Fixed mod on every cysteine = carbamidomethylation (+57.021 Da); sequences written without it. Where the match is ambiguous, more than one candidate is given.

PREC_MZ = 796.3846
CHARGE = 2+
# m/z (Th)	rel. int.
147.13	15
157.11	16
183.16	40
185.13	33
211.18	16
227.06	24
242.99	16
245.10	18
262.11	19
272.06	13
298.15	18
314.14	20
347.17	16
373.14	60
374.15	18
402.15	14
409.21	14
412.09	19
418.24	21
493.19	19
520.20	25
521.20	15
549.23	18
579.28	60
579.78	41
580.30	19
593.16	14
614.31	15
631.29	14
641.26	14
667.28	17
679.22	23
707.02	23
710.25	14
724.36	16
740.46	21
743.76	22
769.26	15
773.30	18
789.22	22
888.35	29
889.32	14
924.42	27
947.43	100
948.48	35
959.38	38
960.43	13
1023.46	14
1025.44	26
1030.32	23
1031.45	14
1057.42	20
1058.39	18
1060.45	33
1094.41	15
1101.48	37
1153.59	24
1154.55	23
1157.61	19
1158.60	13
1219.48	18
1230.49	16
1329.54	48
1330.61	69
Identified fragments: 593.16 [y5], 1023.46 [y9], 1094.41 [y10], 185.13 [b2], 298.15 [b3], 157.11 [a2 or y1-H2O], 409.21 [y3 or b4-H2O]
Matches:
  LALEAAADDELASM[Oxidation]R [90%]
Modified residues: oxidation on M14; Formula: C65H110N18O26S; Precursor error: -0.8 ppm; Share of listed intensity explained: 8%; Bond coverage: 5 of 14; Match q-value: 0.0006; Protein: MotA/TolQ/ExbB proton channel (Tery_4448, Q10WD9); Taxon: Trichodesmium erythraeum; Measured neutral mass: 1590.755 Da; Residues the ladder does not order: L1-A2, E4-A5, A7-E10, L11-R15

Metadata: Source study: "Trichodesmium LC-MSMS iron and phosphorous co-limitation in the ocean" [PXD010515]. The specimen is from Trichodesmium erythraeum IMS101. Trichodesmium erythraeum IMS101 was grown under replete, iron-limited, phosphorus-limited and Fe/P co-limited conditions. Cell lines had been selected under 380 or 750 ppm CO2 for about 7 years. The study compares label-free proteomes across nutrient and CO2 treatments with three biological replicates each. Conditions of this sample: strain: IMS101. The protein sample was treated with trypsin for digestion. The data come from Orbitrap Fusion. Fragment tolerance: 0.5 m/z.